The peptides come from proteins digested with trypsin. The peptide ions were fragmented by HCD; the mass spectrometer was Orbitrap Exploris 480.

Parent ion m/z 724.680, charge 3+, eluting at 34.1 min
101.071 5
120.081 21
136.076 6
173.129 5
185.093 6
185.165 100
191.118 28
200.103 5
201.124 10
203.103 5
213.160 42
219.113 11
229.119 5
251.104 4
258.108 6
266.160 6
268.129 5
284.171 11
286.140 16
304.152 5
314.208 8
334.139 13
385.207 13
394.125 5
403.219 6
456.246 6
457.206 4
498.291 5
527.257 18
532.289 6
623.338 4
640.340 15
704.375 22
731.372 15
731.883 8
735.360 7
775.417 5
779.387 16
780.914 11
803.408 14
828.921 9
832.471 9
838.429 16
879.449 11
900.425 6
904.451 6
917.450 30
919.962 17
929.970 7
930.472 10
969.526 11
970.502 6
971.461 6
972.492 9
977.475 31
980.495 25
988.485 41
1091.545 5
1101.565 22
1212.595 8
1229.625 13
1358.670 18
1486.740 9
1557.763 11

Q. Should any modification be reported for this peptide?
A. None to report.

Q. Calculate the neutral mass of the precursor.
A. 2171.018 Da, found by subtracting 1.00728 from the m/z and multiplying the difference by 3.

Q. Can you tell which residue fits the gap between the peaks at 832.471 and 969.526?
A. The match is histidine (H): gap 137.055, residue mass 137.059.

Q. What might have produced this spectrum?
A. AFDYDVTDYLHKPITMSR (prob. 90%)

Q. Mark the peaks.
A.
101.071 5 unassigned
120.081 21 F immonium
136.076 6 Y immonium
173.129 5 unassigned
185.093 6 unassigned
185.165 100 unassigned
191.118 28 a2+
200.103 5 unassigned
201.124 10 unassigned
203.103 5 unassigned
213.160 42 unassigned
219.113 11 b2+
229.119 5 unassigned
251.104 4 unassigned
258.108 6 unassigned
266.160 6 unassigned
268.129 5 unassigned
284.171 11 unassigned
286.140 16 unassigned
304.152 5 unassigned
314.208 8 unassigned
334.139 13 b3+
385.207 13 unassigned
394.125 5 int(DYD)
403.219 6 unassigned
456.246 6 unassigned
457.206 4 unassigned
498.291 5 unassigned
527.257 18 unassigned
532.289 6 unassigned
623.338 4 y10++
640.340 15 unassigned
704.375 22 y6+
731.372 15 y12++
731.883 8 unassigned
735.360 7 unassigned
775.417 5 unassigned
779.387 16 unassigned
780.914 11 y13++
803.408 14 unassigned
828.921 9 unassigned
832.471 9 y7+
838.429 16 y14++
879.449 11 unassigned
900.425 6 unassigned
904.451 6 unassigned
917.450 30 unassigned
919.962 17 y15++
929.970 7 unassigned
930.472 10 unassigned
969.526 11 y8+
970.502 6 unassigned
971.461 6 unassigned
972.492 9 unassigned
977.475 31 y16++
980.495 25 unassigned
988.485 41 unassigned
1091.545 5 unassigned
1101.565 22 unassigned
1212.595 8 unassigned
1229.625 13 unassigned
1358.670 18 unassigned
1486.740 9 unassigned
1557.763 11 unassigned

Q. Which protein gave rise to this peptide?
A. Two component transcriptional regulator, LytTR family (Celly_0312, F0RHN8, Cellulophaga lytica), residues 89 to 106.

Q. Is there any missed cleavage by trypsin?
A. No site was missed.